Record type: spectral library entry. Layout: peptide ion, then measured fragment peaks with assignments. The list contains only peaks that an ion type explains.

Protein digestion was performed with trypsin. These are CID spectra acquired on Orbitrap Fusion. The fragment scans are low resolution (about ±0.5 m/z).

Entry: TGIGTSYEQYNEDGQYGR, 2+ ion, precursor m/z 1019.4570
395.35, int 0.208 (y3)
580.31, int 0.873 (y5)
662.36, int 0.189 (b7-H2O)
695.43, int 0.509 (y6)
761.54, int 0.151 (y12(2+))
824.54, int 0.295 (y7)
884.32, int 0.279 (y15(2+))
937.54, int 0.327 (b9)
938.43, int 0.780 (y8)
939.44, int 0.303 (y8 M+1)
1101.48, int 1.000 (y9)
1102.38, int 0.318 (y9 M+1)
1196.61, int 0.269 (b11-H2O)
1212.47, int 0.282 (y10-NH3)
1229.46, int 0.588 (y10)
1230.58, int 0.460 (y10 M+1)
1358.66, int 0.240 (y11)
1521.86, int 0.301 (y12)
1590.63, int 0.159 (y13-H2O)
1608.67, int 0.271 (y13)
1806.73, int 0.166 (b16)
Chance of being right: 99%